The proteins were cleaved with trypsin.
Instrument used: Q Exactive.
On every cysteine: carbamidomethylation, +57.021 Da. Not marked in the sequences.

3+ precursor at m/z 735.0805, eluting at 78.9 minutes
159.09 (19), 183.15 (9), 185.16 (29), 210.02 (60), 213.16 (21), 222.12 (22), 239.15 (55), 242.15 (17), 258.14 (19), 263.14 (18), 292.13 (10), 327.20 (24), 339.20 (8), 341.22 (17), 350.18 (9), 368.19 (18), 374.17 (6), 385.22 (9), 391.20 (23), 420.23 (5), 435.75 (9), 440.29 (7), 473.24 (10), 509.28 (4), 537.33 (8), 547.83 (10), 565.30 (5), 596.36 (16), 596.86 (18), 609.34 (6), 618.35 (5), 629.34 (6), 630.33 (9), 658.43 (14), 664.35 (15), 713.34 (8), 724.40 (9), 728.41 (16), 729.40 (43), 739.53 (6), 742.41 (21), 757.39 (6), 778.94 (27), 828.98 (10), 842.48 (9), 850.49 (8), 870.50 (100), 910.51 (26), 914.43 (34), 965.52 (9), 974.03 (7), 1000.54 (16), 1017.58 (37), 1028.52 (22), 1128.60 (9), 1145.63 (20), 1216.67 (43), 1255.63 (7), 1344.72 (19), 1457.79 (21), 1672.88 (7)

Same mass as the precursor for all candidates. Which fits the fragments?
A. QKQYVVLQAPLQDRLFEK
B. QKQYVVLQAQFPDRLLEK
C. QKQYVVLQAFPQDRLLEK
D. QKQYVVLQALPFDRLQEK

QKQYVVLQAQFPDRLLEK, listed as B.

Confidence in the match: very strong
Ions assigned: 658.43 -> y5, 870.50 -> y7, 435.75 -> y7++, 1017.58 -> y8, 1145.63 -> y9, 1216.67 -> y10, 1344.72 -> y11, 1457.79 -> y12, 729.40 -> y12++, 778.94 -> y13++, 974.03 -> y16++, 385.22 -> b3, 258.14 -> y2-H2O, 1000.54 -> y8-NH3, 1128.60 -> y9-NH3, 664.35 -> y11-NH3++, 965.52 -> y16-NH3++, 239.15 -> b2-H2O, 368.19 -> b3-NH3, 629.34 -> b5-H2O, 630.33 -> b5-NH3, 728.41 -> b6-H2O, 842.48 -> b7-NH3, 185.16 -> int. VL-CO, 213.16 -> int. VL, 242.15 -> int. LQ, 263.14 -> int. YV, 292.13 -> int. QY, 341.22 -> int. VLQ, 391.20 -> int. QYV, 440.29 -> int. VVLQ, 724.40 -> int. PDRLLE